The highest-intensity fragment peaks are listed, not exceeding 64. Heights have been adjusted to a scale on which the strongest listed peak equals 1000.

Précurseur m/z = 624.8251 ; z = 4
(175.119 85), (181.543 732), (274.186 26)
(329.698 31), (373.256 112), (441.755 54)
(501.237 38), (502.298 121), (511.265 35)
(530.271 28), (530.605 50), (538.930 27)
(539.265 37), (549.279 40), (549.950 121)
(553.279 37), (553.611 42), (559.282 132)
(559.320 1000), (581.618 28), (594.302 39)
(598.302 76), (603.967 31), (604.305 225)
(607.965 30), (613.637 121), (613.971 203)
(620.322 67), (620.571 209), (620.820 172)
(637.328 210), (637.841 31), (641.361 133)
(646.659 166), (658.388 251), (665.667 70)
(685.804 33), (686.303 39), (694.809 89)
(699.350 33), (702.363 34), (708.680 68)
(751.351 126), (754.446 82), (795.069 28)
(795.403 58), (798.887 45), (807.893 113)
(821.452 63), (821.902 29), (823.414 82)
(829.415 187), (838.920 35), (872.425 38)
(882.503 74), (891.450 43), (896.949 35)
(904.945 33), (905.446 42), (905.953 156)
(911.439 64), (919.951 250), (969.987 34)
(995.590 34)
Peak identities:
* 175.119 = y1 +R
* 274.186 = y2 +V
* 373.256 = y3 +V
* 502.298 = y4 +E
* 559.320 = y5 +G
* 658.388 = y6 +V
* 329.698 = y6++
* 821.452 = y7 +Y
* 694.809 = y12++
* 751.351 = y13++ +L
* 807.893 = y14++ +L
* 795.069 = y20+++
* 641.361 = b5
* 754.446 = b6 +L
* 882.503 = b7 +Q
* 441.755 = b7++
* 995.590 = b8 +L
* 702.363 = b11++ +LQE(+37.95)
* 919.951 = b15++
* 891.450 = y8-NH3
* 685.804 = y12-H2O++
* 686.303 = y12-NH3++
* 798.887 = y14-H2O++
* 829.415 = b14-H2O++
* 911.439 = b15-NH3++
* 620.322 = precursor-H2O++++
* 620.571 = precursor-NH3++++
* 620.820 = precursor-NH3++++ isotope
* 795.403 = y20+++ isotope
Peptide call: LLREELQLLQEQGSYVGEVVR plus a calcium ion in place of two protons (+37.947 Da), site not determined [fairly confident]
Protein: 26S proteasome regulatory subunit 8 (PSMC5, P62195)
Position in protein: 58-78
Precursor neutral mass: 2495.271 Da

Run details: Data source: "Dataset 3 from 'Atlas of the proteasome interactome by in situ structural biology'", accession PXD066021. Species: Homo sapiens. Proteins were subjected to digestion with trypsin. Analysis was carried out on Orbitrap Eclipse.